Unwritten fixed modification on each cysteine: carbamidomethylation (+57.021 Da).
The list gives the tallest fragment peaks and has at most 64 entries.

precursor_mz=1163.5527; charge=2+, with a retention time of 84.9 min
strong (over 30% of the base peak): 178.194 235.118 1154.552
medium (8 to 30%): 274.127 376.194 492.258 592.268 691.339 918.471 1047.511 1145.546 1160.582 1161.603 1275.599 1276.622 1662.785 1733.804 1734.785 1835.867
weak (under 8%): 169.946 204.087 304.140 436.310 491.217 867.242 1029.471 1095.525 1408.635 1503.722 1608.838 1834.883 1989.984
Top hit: HPSAVTACNLDLENLVTDSNR - 0.99
Mods: only the fixed ones; Intensity explained: 69%; Bond coverage: 12 of 20; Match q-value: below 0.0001; Organism: Homo sapiens; Observed mass: 2325.091 Da; Order not shown by the fragments: H1-P2, S3-V5, C8-L10, N14-L15, S19-R21
Peak assignments:
m/z 376.194: y3
m/z 491.217: y4
m/z 592.268: y5
m/z 691.339: y6
m/z 918.471: y8
m/z 1047.511: y9
m/z 1160.582: y10
m/z 1275.599: y11
m/z 1662.785: y14
m/z 1733.804: y15
m/z 1834.883: y16
m/z 235.118: b2
m/z 492.258: b5
m/z 1408.635: b13
m/z 1835.867: b17
m/z 304.140: b3-H2O
m/z 1154.552: parent-H2O++

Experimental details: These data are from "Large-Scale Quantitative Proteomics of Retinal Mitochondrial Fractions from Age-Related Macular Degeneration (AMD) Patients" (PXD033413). The material is from Homo sapiens. Sample details: material: retinal pigment epithelium, organelle-enriched fraction; clinical group: no AMD (Minnesota Grading System stage 1). The protein sample was treated with trypsin for digestion. MS instrument: Orbitrap Fusion Lumos.